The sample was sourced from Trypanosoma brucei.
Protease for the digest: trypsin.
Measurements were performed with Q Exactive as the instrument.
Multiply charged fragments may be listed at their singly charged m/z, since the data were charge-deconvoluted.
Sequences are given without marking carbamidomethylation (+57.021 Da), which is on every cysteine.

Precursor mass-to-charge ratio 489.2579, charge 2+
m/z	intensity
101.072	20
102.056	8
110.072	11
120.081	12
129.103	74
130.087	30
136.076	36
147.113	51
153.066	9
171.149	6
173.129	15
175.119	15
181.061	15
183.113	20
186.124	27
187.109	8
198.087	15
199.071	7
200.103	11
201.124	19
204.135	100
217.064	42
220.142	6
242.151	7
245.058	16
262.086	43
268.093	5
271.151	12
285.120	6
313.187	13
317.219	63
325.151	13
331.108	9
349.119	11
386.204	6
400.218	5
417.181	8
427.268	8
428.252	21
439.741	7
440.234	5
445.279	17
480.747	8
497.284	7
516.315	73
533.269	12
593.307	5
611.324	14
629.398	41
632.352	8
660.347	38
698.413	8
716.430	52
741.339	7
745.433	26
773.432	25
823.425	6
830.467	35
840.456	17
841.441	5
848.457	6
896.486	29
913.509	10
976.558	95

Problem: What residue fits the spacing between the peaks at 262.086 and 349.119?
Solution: The gap amounts to 87.033; the matching residue is serine (S) at residue mass 87.032.

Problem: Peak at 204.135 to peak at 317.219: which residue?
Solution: The spacing of 113.084 matches leucine or isoleucine (L/I), whose residue mass is 113.084.

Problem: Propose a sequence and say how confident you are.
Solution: M[Oxidation]NSLAQLGK, 0.99

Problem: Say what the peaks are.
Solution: immonium Q at 101.072; y1-H2O at 129.103; y1-NH3 at 130.087; y1 at 147.113; int(SL-CO) at 173.129; int(SL-H2O) at 183.113; y2-H2O at 186.124; y2-NH3 at 187.109; b2-CH4SO at 198.087; int(AQ) at 200.103; int(SL) at 201.124; y2 at 204.135; int(QL) at 242.151; b2-NH3 at 245.058; b2 at 262.086; b3-CH4SO at 285.120; int(LAQ) at 313.187; y3 at 317.219; b3-H2O at 331.108; b3 at 349.119; int(NSLA) at 386.204; int(SLAQ) at 400.218; y4-H2O at 427.268; y4-NH3 at 428.252; y4 at 445.279; precursor-NH3²⁺ at 480.747; y5 at 516.315; y6 at 629.398; y7 at 716.430; y8 at 830.467

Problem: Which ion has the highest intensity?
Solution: m/z 204.135 is due to y2, that is, the last 2 residues (GK), charge 1+.

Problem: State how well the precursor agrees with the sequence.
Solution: By calculation the m/z is 489.2579, which means an error of +0.1 ppm.